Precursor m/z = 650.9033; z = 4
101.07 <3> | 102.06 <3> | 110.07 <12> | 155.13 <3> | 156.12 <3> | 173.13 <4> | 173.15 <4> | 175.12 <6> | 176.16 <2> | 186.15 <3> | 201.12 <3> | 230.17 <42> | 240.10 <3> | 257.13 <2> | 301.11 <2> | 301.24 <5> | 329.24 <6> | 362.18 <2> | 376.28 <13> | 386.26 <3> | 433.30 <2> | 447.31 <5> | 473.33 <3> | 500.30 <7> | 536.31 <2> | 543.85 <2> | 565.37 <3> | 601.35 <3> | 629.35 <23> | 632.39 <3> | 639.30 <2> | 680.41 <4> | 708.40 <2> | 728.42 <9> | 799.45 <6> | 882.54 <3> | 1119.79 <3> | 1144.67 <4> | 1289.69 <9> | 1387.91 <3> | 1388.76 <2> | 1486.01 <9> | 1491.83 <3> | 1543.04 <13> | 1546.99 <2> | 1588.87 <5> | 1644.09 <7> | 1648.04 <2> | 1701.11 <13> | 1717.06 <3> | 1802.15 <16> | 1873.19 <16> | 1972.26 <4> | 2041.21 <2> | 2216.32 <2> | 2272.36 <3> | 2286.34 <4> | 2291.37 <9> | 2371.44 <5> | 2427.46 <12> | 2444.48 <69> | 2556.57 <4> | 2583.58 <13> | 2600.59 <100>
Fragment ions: 376.28 (y1 +K[+229.1629]); 447.31 (y2 +A); 1486.01 (y7); 1543.04 (y8 +G); 1644.09 (y9 +T); 1701.11 (y10 +G); 1802.15 (y11 +T); 1873.19 (y12 +A); 1972.26 (y13 +V); 2272.36 (y16 +GNE); 329.24 (b1 +[+229.1629]-V); 386.26 (b2 +G); 500.30 (b3 +N); 629.35 (b4 +E); 728.42 (b5 +V); 799.45 (b6 +A); 2041.21 (b14); 301.24 (a1); 601.35 (a4); 2600.59 (parent); 301.11 (int GNE); 102.06 (immonium E); 230.17 (tag ion)
Proposed sequence: [+229.1629]-VGNEVATGTGPNK[+229.1629]K[+229.1629]IAK[+229.1629] [99%]
Modified residues: a TMT 6/10/11-plex tag on the N-terminus, a TMT 6/10/11-plex tag on K13, a TMT 6/10/11-plex tag on K14 and a TMT 6/10/11-plex tag on K17; Chemical formula: C104[13C]16H206N26[15N]4O32; Backbone bonds with an ion: 13 of 16; Protein match: Double-stranded RNA-binding protein Staufen homolog 2 (STAU2, Q9NUL3); Organism: Homo sapiens; Measured neutral mass: 2599.584 Da; Order taken from the database: P11-K14

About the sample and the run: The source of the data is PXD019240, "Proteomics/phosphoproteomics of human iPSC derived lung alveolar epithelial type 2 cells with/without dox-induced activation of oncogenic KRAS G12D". Species: Homo sapiens. Conditions of this sample: strain: iPSC line with NKX2-1 GFP and SFTPC tdTomato reporters; material: iPSC-derived alveolar epithelial type 2 cells; genotype: doxycycline-inducible KRAS G12D in AAVS1; extract: whole proteome; tmt mix: doxycycline vs vehicle. Proteins were proteolysed with trypsin. The mass spectrometer used for acquisition was Q Exactive HF-X. Charge deconvolution was applied to those fragments whose charge was readable.